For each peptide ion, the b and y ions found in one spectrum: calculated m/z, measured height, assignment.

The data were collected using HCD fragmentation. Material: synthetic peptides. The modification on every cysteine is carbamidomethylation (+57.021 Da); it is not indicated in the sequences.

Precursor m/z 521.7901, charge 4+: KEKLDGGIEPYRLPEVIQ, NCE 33
147.076 100 "y1"
260.160 14 "y2"
364.701 3 "b7²⁺"
386.240 2 "b3"
421.243 4 "b8²⁺"
462.917 2 "b12³⁺"
485.764 11 "b9²⁺"
499.324 2 "b4"
500.612 4 "b13³⁺"
534.290 1 "b10²⁺"
575.977 11 "b15³⁺"
609.000 1 "b16³⁺"
614.351 6 "b5"
671.372 1 "b6"
693.872 2 "b12²⁺"
728.394 5 "b7"
750.414 8 "b13²⁺"
841.478 5 "b8"
849.957 4 "y15²⁺"
863.462 70 "b15²⁺"
912.996 40 "b16²⁺"
914.004 19 "y16²⁺"
970.520 5 "b9"

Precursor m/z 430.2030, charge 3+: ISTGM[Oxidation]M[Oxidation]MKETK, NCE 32
147.113 62 "y1"
201.123 45 "b2"
248.160 100 "y2"
359.193 24 "b4"
377.203 22 "y3"
392.191 20 "y6²⁺"
465.708 12 "y7²⁺"
494.219 49 "y8²⁺"
505.298 15 "y4"
544.743 39 "y9²⁺"
588.259 50 "y10²⁺"
636.339 22 "y5"
783.374 24 "y6"
930.409 5 "y7"
987.431 12 "y8"

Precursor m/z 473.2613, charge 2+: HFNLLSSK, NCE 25
147.113 26 "y1"
234.145 31 "y2"
285.135 59 "b2"
313.176 1 "b5²⁺"
321.177 38 "y3"
356.692 4 "b6²⁺"
399.178 9 "b3"
434.261 11 "y4"
512.262 28 "b4"
547.345 9 "y5"
625.346 27 "b5"
661.388 69 "y6"
712.378 17 "b6"
799.410 9 "b7"
808.456 100 "y7"

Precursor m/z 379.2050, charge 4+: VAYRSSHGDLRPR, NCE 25
171.113 2 "b2"
271.182 52 "y4²⁺"
272.172 1 "y2"
357.206 1 "y6²⁺"
425.736 1 "y7²⁺"
448.569 34 "y11³⁺"
472.248 100 "y12³⁺"
487.228 12 "b9²⁺"
512.768 1 "y9²⁺"

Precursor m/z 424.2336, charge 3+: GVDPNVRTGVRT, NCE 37
120.066 5 "y1"
157.097 11 "b2"
272.124 2 "b3"
345.206 2 "y6²⁺"
394.741 2 "y7²⁺"
432.257 6 "y4"
451.762 8 "y8²⁺"
498.267 1 "b10²⁺"
500.288 100 "y9²⁺"
533.304 6 "y5"
557.802 4 "y10²⁺"

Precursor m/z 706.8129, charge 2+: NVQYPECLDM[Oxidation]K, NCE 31
147.113 5 "y1"
214.119 31 "b2"
294.148 15 "y2"
342.177 49 "b3"
409.175 8 "y3"
454.696 22 "y7²⁺"
505.241 9 "b4"
522.259 4 "y4"
536.228 2 "y8²⁺"
682.290 12 "y5"
811.332 6 "y6"
908.385 100 "y7"
1071.448 37 "y8"
1119.478 2 "b9"
1199.507 9 "y9"